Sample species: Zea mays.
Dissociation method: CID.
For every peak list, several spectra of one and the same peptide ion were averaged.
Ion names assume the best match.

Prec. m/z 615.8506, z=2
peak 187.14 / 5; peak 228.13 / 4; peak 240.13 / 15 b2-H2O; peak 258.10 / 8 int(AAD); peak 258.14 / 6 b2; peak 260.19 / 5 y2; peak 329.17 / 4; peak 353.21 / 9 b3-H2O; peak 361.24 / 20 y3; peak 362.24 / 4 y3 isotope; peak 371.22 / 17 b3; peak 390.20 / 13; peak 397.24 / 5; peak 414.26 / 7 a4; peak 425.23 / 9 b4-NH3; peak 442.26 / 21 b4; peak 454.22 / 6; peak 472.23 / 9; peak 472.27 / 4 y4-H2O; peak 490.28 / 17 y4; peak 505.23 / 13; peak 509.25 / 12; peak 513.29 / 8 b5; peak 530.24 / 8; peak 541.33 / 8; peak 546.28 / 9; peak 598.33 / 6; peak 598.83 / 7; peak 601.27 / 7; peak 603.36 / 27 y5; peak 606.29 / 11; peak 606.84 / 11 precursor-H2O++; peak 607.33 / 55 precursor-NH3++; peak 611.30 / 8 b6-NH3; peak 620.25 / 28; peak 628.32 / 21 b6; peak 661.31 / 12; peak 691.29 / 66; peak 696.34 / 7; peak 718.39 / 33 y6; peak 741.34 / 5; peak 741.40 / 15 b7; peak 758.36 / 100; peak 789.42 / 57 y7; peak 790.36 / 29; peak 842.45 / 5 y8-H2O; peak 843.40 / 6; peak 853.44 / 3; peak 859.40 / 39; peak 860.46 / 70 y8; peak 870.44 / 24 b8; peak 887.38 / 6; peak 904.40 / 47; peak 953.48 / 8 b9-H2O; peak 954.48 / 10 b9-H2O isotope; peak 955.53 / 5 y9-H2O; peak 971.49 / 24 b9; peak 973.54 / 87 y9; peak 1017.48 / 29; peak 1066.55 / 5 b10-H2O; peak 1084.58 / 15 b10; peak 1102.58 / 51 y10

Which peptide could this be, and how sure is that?
KELAADIETLK
Match probability: 0.99
Alternatives: none

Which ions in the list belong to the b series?
b2, b3, b4, b5, b6, b7, b8, b9 and b10.